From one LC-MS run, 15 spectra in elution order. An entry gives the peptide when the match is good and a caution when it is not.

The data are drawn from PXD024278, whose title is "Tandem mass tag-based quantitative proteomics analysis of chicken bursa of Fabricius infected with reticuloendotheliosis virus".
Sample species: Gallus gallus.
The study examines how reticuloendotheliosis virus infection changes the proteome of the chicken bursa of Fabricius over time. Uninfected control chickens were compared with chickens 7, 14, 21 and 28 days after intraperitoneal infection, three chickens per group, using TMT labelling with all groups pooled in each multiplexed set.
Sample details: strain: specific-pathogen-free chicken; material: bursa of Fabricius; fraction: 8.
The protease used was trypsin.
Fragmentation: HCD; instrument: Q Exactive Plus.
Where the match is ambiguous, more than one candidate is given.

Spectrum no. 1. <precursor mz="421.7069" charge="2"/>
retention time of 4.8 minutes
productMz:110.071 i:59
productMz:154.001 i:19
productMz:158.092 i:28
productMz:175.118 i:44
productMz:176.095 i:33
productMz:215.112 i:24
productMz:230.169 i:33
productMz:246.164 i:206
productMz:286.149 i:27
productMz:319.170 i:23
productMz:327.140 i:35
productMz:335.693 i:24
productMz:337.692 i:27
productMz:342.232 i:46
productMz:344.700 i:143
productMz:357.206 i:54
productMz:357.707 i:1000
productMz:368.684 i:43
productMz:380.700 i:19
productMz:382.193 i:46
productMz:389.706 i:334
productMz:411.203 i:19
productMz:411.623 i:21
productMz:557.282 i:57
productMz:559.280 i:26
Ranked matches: not identified

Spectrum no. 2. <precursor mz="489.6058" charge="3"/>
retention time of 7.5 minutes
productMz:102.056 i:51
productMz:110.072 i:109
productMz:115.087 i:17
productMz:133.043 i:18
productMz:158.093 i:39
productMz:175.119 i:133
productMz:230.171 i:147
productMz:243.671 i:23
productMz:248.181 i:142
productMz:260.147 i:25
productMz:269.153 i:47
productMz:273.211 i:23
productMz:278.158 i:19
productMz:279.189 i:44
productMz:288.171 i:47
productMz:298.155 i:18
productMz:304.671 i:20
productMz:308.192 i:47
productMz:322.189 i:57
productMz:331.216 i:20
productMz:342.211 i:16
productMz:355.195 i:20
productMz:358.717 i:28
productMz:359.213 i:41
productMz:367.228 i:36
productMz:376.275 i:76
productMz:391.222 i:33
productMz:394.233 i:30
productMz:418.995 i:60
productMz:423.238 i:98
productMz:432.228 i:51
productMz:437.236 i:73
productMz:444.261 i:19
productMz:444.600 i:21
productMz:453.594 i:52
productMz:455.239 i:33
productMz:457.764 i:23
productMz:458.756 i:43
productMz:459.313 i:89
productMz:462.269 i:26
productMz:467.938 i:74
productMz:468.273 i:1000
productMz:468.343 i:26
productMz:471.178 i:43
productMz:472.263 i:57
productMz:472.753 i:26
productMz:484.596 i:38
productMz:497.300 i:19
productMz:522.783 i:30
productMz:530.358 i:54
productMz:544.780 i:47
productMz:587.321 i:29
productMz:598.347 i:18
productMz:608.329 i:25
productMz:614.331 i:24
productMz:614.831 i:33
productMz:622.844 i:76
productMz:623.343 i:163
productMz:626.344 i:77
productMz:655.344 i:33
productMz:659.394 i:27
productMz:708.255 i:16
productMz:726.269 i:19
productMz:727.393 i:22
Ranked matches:
1. (tmt)-RQETEAM(ox)K(tmt) (0.60)
Matched peaks: 102.056 = immonium E; 230.171 = whole tag; 322.189 = b3^2+; 376.275 = y1; 437.236 = b5^2+; 459.313 = y2-CH4SO; 468.273 = p-CH4SO^3+; 472.753 = b6^2+; 497.300 = b2-NH3; 626.344 = b3-NH3; 659.394 = y4-CH4SO; 727.393 = b4-NH3

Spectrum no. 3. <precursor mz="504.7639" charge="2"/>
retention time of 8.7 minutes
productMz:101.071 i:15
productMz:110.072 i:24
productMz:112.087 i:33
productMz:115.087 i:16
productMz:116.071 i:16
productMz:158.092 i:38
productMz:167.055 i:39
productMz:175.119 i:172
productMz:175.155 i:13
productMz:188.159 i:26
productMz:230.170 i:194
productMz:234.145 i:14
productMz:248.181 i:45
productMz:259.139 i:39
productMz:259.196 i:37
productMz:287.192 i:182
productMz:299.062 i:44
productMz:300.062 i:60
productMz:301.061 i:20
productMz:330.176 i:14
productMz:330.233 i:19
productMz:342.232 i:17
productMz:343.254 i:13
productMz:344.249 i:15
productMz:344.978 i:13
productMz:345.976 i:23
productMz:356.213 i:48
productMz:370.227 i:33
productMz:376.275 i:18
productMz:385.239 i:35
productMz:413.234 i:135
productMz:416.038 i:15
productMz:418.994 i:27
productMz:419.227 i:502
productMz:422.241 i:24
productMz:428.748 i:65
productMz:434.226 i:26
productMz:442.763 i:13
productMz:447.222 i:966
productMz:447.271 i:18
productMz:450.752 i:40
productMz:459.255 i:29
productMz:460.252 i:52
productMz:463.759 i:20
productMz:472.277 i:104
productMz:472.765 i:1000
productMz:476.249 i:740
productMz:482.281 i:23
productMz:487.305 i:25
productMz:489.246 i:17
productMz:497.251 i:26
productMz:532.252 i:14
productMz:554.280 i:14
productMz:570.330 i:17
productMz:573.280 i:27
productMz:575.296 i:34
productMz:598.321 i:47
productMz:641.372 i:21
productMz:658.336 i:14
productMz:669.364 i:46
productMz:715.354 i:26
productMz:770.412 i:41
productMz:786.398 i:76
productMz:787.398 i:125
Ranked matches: no confident match

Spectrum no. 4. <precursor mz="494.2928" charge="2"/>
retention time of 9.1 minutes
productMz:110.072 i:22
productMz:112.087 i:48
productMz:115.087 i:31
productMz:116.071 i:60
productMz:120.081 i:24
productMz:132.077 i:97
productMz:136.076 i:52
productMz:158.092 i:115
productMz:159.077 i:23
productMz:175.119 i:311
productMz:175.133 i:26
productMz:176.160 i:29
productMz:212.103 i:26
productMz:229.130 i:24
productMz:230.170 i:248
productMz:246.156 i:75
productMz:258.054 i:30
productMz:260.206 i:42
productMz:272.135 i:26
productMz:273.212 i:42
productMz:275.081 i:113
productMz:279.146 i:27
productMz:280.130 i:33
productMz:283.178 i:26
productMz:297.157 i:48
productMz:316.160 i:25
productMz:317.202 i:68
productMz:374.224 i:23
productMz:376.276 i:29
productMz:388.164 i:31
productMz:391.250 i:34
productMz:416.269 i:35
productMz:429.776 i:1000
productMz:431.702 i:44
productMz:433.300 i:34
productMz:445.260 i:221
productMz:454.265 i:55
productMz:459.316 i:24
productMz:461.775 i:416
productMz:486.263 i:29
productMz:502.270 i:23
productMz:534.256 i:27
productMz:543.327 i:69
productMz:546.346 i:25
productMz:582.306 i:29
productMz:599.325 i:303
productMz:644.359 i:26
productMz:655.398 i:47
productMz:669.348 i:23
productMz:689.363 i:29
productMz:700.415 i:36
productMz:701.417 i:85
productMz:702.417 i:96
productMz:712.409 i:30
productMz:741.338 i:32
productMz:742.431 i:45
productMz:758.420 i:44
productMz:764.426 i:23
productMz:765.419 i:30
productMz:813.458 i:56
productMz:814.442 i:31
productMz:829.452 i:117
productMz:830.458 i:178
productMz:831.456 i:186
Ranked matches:
1. (tmt)-SQPISAR (0.60)
Matched peaks: 112.087 = immonium R-NH3; 158.092 = y1-NH3; 175.119 = y1; 229.130 = y2-NH3; 230.170 = whole tag; 246.156 = y2; 316.160 = y3-NH3; 317.202 = b1; 445.260 = b2; 543.327 = y5; 655.398 = b4; 742.431 = b5

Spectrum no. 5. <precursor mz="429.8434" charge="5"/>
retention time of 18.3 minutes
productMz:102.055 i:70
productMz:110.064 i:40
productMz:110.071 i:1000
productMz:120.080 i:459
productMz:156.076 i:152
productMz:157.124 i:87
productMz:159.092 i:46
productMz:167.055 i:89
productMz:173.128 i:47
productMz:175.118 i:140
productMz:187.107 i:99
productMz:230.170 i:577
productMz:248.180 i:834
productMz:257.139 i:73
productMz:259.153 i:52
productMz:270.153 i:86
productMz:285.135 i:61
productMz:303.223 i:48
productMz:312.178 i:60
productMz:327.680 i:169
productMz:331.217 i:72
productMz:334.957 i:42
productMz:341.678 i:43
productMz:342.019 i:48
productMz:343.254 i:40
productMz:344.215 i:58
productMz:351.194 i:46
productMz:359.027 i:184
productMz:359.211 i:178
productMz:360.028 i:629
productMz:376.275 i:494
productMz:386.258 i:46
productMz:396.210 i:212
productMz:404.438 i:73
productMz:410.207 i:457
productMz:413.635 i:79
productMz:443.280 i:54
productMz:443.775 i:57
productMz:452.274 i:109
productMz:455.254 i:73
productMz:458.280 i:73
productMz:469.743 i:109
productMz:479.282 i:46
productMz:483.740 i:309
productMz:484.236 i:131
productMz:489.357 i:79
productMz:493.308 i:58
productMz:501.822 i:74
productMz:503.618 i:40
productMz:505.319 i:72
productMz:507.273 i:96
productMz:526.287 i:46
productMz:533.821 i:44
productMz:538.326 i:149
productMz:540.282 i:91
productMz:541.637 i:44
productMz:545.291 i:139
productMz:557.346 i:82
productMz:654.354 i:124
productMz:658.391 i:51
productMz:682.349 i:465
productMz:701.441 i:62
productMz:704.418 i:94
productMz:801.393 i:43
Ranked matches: unidentified

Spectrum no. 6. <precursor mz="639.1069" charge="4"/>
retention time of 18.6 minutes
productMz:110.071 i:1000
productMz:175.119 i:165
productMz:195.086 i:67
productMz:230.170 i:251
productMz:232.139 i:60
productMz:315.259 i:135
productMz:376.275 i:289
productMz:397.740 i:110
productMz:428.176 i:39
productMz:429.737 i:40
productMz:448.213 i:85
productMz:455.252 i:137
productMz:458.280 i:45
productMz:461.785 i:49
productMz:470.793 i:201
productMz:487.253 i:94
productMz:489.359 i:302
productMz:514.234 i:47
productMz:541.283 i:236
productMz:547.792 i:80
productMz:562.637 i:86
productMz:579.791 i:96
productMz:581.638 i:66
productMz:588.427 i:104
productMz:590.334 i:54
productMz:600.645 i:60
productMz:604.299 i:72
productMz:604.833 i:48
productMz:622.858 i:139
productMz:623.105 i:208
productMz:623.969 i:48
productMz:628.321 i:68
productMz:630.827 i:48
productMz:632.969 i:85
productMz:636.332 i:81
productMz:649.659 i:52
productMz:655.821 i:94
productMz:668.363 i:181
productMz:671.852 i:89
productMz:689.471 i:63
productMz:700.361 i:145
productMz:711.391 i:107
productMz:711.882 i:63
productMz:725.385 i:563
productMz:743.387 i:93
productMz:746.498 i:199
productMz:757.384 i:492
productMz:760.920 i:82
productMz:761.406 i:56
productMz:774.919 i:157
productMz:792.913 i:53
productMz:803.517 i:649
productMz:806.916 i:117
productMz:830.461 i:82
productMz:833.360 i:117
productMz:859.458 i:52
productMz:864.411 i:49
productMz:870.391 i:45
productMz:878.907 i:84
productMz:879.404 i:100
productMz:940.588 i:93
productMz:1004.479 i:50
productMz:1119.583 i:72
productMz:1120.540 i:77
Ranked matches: none found

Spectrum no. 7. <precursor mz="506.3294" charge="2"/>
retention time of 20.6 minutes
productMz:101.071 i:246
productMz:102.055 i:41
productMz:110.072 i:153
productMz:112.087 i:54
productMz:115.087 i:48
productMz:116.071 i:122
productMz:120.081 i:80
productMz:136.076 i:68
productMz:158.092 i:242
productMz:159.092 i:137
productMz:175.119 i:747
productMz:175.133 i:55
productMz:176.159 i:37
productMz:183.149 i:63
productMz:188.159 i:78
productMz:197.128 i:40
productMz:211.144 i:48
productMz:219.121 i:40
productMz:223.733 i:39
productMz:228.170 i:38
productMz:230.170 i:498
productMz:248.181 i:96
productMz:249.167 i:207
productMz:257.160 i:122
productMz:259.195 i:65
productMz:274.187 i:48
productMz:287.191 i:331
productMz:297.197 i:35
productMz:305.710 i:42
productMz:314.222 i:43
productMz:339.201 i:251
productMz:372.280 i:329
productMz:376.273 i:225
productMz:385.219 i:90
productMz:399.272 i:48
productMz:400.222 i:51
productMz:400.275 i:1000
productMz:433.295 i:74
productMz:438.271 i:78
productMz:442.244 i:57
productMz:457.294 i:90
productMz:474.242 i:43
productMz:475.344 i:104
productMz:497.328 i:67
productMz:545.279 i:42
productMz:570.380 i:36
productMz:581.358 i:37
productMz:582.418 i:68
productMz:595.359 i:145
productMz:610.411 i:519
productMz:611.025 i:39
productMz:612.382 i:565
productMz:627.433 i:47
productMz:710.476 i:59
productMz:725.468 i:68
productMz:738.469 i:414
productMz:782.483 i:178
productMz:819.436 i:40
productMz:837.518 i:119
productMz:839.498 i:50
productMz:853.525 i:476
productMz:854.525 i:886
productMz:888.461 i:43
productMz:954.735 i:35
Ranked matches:
1. (tmt)-GLPIQVR (0.50)
2. (tmt)-GIPLQVR (0.35)
Mass alone cannot separate the I and L versions.
Matched peaks (top candidate): 101.071 = immonium Q; 112.087 = immonium R-NH3; 158.092 = y1-NH3; 175.119 = y1; 183.149 = internal LP-CO; 211.144 = internal LP; 230.170 = whole tag; 257.160 = y2-NH3; 259.195 = a1; 274.187 = y2; 287.191 = b1; 339.201 = internal PIQ; 372.280 = a2; 385.219 = y3-NH3; 400.275 = b2; 438.271 = internal PIQV; 497.328 = b3; 582.418 = a4; 595.359 = y5-NH3; 610.411 = b4; 612.382 = y5; 710.476 = a5; 725.468 = y6; 738.469 = b5

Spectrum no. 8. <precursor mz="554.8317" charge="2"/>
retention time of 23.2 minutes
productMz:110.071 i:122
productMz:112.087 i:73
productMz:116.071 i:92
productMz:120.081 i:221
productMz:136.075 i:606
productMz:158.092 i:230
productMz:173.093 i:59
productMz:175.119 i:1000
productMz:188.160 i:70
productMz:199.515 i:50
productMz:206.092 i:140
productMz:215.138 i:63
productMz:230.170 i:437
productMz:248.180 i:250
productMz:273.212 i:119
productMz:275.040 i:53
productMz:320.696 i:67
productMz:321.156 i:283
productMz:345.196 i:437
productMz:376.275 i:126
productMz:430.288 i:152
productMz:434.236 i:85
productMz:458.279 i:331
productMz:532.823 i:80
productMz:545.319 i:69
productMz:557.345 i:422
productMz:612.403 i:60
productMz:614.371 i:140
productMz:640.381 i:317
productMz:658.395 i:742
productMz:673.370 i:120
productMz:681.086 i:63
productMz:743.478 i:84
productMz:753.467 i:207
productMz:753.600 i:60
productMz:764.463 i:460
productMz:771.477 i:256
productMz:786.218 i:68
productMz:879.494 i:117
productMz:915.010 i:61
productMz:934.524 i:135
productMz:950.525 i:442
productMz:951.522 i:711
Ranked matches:
1. (tmt)-DLVTLYR (0.85)
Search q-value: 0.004; Order taken from the database: none
Matched peaks: 112.087 = immonium R-NH3; 136.075 = immonium Y; 158.092 = y1-NH3; 175.119 = y1; 215.138 = internal TL; 230.170 = whole tag; 321.156 = y2-NH3; 345.196 = b1; 430.288 = a2; 434.236 = y3-NH3; 458.279 = b2; 557.345 = b3; 640.381 = b4-H2O; 658.395 = b4; 753.467 = b5-H2O; 764.463 = y6; 771.477 = b5

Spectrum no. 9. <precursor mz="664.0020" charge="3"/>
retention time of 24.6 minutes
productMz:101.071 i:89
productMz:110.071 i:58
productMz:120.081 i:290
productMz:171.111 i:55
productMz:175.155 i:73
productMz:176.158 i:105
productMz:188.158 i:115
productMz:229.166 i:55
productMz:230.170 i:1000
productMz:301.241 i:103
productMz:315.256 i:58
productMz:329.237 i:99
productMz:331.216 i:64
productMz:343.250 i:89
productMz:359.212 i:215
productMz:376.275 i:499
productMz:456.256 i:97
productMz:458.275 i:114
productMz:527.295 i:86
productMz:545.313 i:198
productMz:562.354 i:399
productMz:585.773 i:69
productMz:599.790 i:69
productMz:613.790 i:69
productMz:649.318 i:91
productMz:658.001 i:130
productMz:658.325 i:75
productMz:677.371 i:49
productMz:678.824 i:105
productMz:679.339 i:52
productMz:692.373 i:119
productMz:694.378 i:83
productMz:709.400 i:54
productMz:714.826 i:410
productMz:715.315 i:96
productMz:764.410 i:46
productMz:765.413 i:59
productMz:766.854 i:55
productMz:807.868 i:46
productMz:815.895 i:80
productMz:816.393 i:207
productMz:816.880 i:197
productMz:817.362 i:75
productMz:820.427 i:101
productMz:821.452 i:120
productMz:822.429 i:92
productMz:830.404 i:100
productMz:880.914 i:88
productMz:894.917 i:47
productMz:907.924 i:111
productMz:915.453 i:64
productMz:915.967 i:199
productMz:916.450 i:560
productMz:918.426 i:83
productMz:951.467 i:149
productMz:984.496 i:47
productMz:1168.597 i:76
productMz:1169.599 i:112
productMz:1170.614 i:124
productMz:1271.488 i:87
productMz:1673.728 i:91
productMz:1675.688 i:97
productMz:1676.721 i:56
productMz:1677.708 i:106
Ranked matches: none found

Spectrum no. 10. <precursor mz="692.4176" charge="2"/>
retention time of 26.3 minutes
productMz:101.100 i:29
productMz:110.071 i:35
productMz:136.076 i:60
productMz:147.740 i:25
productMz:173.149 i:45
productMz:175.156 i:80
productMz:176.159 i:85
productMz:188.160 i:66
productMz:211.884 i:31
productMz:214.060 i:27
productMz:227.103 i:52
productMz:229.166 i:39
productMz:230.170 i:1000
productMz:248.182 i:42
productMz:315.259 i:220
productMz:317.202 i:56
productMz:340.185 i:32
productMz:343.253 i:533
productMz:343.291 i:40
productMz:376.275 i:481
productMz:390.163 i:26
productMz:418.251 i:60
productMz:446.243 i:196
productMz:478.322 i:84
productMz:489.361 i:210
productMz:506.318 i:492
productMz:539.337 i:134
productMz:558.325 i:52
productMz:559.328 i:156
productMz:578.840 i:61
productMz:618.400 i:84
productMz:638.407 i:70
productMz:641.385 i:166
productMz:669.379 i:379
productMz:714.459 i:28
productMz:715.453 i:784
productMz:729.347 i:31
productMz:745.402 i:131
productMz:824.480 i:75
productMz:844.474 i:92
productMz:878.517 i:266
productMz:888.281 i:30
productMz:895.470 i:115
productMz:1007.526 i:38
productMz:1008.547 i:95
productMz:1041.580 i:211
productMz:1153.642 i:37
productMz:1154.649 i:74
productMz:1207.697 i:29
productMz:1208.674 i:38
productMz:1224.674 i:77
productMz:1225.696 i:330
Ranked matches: unidentified

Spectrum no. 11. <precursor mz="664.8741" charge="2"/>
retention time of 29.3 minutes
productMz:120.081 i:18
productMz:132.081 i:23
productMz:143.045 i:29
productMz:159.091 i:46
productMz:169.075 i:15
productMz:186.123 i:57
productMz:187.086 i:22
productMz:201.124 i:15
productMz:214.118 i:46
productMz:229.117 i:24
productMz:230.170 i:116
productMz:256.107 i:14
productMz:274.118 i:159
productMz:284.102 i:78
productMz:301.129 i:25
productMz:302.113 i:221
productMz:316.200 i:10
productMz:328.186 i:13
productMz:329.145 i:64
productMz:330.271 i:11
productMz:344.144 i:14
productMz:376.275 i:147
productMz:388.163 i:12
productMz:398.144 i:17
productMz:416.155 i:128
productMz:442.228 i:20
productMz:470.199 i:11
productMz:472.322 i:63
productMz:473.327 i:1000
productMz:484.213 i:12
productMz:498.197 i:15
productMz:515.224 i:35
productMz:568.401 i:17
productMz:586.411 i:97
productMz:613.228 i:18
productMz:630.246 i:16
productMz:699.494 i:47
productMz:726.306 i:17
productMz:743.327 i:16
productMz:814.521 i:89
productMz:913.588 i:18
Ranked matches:
1. (tmt)-TC(cam)DHLPK(tmt) (0.30)
Matched peaks: 230.170 = whole tag; 376.275 = y1; 473.327 = y2; 568.401 = y3-H2O; 586.411 = y3; 743.327 = b4

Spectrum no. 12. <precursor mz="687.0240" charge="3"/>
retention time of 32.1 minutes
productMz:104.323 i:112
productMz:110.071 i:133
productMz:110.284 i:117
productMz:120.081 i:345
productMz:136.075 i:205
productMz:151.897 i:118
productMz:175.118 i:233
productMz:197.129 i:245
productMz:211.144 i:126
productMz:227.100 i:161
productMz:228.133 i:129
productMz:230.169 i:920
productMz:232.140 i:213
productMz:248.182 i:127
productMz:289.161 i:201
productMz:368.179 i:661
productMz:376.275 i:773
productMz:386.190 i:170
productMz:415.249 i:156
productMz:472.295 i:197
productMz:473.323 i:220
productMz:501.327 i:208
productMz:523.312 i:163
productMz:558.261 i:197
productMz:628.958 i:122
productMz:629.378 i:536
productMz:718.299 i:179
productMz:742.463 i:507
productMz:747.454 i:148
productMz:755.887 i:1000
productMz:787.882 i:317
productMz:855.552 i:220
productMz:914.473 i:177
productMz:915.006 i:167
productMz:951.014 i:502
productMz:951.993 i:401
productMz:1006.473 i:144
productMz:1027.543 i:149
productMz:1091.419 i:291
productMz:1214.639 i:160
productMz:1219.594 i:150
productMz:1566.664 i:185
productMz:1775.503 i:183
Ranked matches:
1. (tmt)-SALQIIINC(cam)VC(cam)GPDNR (0.90)
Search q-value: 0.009; Order taken from the database: S1-L3, N8-V10, G12-D14
Matched peaks: 175.118 = y1; 230.169 = whole tag; 289.161 = y2; 473.323 = a3; 501.327 = b3; 558.261 = y5; 629.378 = b4; 718.299 = y6; 742.463 = b5; 855.552 = b6; 1091.419 = y9

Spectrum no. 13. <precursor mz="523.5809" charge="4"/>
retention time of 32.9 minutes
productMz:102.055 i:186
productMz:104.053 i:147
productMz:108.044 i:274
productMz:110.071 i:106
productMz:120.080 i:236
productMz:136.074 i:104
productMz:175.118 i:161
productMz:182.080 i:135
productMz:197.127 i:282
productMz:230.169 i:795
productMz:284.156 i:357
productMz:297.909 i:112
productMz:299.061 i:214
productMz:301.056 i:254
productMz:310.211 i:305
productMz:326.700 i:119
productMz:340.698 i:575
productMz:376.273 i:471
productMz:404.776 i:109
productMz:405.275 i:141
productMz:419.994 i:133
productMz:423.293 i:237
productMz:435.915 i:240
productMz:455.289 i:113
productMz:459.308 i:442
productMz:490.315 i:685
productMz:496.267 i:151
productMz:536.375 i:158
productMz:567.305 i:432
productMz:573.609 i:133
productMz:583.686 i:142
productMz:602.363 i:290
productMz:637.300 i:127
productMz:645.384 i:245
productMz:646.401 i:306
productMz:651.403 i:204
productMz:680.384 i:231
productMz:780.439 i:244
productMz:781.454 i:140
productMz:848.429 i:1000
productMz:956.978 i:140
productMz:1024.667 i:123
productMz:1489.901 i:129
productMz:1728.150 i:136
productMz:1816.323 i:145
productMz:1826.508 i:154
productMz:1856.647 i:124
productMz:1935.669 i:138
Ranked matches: no reliable match

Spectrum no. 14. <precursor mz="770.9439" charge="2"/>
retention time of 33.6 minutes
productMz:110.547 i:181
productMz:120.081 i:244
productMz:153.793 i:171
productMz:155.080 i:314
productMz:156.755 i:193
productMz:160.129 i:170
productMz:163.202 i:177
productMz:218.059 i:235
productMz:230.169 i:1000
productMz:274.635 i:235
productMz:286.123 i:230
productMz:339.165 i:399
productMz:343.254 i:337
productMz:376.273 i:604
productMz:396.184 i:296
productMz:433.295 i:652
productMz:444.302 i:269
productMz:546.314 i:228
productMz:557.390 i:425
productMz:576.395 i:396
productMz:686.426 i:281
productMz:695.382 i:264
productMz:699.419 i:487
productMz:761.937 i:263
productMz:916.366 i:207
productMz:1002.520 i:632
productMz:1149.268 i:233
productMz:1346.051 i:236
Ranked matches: none found

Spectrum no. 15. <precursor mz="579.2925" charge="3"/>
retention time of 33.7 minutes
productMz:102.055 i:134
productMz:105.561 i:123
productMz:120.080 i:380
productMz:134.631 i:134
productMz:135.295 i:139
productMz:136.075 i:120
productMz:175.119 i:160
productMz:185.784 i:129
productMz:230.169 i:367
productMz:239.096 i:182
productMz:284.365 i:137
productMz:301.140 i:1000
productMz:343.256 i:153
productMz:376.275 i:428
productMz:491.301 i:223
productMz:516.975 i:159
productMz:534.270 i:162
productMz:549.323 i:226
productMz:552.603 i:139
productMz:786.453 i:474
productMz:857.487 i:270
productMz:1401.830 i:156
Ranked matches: no peptide assigned